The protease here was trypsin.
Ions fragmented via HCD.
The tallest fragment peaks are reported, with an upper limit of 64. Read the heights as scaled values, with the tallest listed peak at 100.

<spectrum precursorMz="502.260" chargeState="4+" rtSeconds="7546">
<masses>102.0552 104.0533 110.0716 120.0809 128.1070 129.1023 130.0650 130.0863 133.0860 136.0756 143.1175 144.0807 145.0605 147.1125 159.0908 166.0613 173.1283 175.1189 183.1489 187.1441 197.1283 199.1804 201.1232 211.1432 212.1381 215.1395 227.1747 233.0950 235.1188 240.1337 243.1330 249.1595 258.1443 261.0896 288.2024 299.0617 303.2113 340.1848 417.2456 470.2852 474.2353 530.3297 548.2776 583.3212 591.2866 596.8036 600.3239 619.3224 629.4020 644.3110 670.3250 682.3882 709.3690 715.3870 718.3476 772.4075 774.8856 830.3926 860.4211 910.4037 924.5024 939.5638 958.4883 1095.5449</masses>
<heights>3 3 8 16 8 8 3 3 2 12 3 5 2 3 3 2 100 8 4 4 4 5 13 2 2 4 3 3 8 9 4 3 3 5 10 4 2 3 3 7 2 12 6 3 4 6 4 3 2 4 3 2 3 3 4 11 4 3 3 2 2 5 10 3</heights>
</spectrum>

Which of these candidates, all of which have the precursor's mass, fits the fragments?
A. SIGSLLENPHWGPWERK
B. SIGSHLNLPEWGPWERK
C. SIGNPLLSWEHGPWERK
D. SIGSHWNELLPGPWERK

Option A: SIGSLLENPHWGPWERK. b and y ions matched to peaks: 12 for A, 8 for B, 6 for C and 6 for D.

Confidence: 0.99
Peaks accounted for: 173.1283 = a2 | 201.1232 = b2 | 772.4075 = y6 | 958.4883 = y7 | 240.1337 = b3-H2O | 129.1023 = y1-H2O | 235.1188 = int(PH) | 110.0716 = imm(H) | 596.8036 = y9++ | 548.2776 = y8++ | 199.1804 = int(LL-CO) | 774.8856 = y12++ | 215.1395 = int(LE-CO) | 243.1330 = int(LE) | 600.3239 = y4-H2O | 718.3476 = y11++ | 258.1443 = b3 | 102.0552 = imm(E) | 715.3870 = y5 | 147.1125 = y1 | 227.1747 = int(LL) | 1095.5449 = y8 | 130.0863 = y1-NH3 | 159.0908 = imm(W) | 145.0605 = int(GS) | 303.2113 = y2